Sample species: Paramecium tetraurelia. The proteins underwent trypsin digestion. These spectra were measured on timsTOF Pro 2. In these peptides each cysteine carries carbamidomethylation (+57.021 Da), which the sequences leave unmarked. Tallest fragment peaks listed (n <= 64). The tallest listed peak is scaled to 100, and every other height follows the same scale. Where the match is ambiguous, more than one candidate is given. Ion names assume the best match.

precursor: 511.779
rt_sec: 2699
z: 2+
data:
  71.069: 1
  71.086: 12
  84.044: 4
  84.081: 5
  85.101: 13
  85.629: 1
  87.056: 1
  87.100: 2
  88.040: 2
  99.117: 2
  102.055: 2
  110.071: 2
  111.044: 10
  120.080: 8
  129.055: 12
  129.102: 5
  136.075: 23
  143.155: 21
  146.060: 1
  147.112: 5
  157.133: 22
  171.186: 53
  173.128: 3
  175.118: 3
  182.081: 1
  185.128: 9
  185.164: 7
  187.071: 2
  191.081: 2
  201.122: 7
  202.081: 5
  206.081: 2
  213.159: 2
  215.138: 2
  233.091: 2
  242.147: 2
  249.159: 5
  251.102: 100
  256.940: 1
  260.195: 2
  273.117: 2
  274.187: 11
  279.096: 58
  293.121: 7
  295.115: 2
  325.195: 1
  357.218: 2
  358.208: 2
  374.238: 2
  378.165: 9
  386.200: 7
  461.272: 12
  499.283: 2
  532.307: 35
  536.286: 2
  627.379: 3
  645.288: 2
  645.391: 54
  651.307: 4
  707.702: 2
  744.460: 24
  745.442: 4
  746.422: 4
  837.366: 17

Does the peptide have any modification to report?
Negative.

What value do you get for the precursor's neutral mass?
(m/z − 1.00728) × 2 = 1021.543 Da.

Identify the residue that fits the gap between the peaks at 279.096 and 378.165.
Gap: 99.069 | Match: valine (V) | Residue mass: 99.068

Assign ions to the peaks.
ion	m/z
immonium K-NH3	84.081
immonium N	87.056
a(1)	88.040
y(1)-H2O	129.102
immonium Y	136.075
y(1)	147.112
internal LA-CO	157.133
internal LA	185.128
internal VL-CO	185.164
internal SN	202.081
internal VL	213.159
a(2)	251.102
y(2)	260.195
internal ASN	273.117
b(2)	279.096
y(3)	374.238
b(3)	378.165
internal LASN	386.200
y(4)	461.272
y(5)	532.307
y(6)-H2O	627.379
y(6)	645.391
y(7)	744.460

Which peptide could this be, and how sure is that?
- DYVLASNLK | 99%